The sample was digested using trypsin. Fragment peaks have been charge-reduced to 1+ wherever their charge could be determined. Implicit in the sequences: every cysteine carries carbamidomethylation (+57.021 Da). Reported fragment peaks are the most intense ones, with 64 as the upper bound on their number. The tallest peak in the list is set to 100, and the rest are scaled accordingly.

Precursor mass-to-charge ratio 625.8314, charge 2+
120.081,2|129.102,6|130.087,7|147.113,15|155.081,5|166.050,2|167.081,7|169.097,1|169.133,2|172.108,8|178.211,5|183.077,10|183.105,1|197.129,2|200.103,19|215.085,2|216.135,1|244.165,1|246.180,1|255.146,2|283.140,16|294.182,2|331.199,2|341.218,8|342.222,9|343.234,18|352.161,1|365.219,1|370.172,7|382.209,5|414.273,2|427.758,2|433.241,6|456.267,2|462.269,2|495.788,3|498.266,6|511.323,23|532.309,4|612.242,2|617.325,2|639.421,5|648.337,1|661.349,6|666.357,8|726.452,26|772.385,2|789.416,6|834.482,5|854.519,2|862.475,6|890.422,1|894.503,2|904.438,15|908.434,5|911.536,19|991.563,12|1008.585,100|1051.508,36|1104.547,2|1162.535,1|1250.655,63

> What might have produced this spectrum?
[-17.0265]-QMPGQSKPAPVK
Estimated probability: 0.99
Lower-ranked matches: n/a

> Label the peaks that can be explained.
mz,ion
129.102,y1-H2O
130.087,y1-NH3
147.113,y1
155.081,PG internal
169.097,PA internal
169.133,PV-CO internal
197.129,PV internal
215.085,a2
216.135,SK internal
246.180,y2
283.140,PGQ internal
343.234,y3
365.219,PAPV internal
370.172,PGQS internal
414.273,y4
427.758,y8++
456.267,y9++
495.788,y10-H2O++
498.266,PGQSK internal
511.323,y5
612.242,b6
617.325,precursor-NH3++
639.421,y6
726.452,y7
854.519,y8
890.422,b9-H2O
894.503,y9-NH3
908.434,b9
911.536,y9
991.563,y10-NH3
1008.585,y10
1104.547,b11
1250.655,precursor

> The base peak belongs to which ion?
Ion y10 is the peak at m/z 1008.585: the last 10 residues (PGQSKPAPVK), charge 1+.